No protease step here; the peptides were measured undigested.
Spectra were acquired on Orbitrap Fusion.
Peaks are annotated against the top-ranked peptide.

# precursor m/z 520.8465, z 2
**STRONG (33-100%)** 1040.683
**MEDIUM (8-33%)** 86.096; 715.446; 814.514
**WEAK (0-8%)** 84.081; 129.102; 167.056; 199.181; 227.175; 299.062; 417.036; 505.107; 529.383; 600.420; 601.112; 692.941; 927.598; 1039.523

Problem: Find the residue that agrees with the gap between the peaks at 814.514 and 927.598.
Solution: With a residue mass of 113.084, leucine or isoleucine (L/I) matches the gap of 113.084.

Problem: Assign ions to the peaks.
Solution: 84.081 = Imm-K-NH3 | 86.096 = Imm-L/I | 199.181 = a2 | 227.175 = b2 | 529.383 = y4 | 600.420 = y5 | 715.446 = y6 | 814.514 = y7 | 927.598 = y8 | 1040.683 = precursor

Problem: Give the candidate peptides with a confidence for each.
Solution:
1) ILVDAIRKI | high